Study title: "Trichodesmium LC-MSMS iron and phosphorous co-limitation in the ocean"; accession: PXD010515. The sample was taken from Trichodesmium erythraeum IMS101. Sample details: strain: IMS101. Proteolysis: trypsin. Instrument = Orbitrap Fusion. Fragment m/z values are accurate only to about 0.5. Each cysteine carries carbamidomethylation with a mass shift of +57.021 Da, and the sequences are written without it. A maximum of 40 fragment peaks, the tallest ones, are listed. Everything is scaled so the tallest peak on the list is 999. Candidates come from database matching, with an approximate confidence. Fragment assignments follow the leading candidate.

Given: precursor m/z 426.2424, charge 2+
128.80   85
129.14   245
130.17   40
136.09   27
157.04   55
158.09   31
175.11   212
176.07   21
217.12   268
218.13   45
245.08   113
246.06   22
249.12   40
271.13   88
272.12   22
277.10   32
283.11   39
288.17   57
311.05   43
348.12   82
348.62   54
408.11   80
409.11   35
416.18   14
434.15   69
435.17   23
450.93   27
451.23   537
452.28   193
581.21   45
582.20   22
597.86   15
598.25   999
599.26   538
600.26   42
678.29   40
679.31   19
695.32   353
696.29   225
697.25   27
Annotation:
mz,ion
175.11,y1 +R
288.17,y2 +L
451.23,y3 +Y
598.25,y4 +F
695.32,y5 +P
348.12,y5^2
271.13,y2-NH3
434.15,y3-NH3
581.21,y4-NH3
678.29,y5-NH3
129.14,a2
136.09,imm(Y)
435.17,y3-NH3 M+1
452.28,y3 M+1
582.20,y4-NH3 M+1
679.31,y5-NH3 M+1
Top candidate: GVPFYLR
Estimated confidence: 99%
Mass error: +0.1 ppm | Intensity explained: 61% | Cleavages seen: 5 of 6 | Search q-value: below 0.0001 | Source protein: Glucose-6-phosphate 1-dehydrogenase (zwf, Q118F3) | Residues: 350-356 | Protein's organism: Trichodesmium erythraeum | Observed mass: 850.470 Da | Order not fixed by the main ion series: G1-V2